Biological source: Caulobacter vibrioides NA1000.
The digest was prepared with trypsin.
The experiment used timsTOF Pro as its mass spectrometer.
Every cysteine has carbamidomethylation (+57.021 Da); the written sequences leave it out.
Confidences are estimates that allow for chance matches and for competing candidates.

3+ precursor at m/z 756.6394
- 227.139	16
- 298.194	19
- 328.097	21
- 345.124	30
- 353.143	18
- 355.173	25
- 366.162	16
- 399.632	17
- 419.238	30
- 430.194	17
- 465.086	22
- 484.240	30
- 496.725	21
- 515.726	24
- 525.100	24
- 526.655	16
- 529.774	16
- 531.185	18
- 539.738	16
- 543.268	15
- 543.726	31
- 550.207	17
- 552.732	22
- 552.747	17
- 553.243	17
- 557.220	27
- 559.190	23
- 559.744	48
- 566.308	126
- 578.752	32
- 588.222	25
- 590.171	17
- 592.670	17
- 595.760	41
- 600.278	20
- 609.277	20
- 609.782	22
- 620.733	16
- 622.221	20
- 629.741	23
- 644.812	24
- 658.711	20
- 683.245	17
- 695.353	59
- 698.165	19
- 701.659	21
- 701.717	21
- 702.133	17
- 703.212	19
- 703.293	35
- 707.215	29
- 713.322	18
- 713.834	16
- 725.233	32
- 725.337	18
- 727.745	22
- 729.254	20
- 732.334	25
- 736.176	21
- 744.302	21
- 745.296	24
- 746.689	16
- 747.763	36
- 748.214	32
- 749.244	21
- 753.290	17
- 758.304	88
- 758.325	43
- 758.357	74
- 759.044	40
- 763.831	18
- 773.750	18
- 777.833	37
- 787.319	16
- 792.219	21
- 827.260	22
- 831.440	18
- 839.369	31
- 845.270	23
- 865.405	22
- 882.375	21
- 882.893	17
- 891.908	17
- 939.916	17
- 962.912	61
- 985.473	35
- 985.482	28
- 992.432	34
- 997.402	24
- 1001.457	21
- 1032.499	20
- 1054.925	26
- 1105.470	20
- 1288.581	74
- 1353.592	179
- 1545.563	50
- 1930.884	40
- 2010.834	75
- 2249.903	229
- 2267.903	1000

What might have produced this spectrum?
CPSCSDHAPTYCHEFFPR
Conf.: 99%

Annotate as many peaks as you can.
- b3+, 345.124
- y3+, 419.238
- y7++, 496.725
- y4+, 566.308
- b11-H2O++, 629.741
- y5+, 695.353
- y17+++, 703.293
- b6+, 707.215
- y14++, 882.375
- y7+, 992.432
- y16-NH3++, 997.402
- y10+, 1353.592
- y16+, 2010.834
- precursor+, 2267.903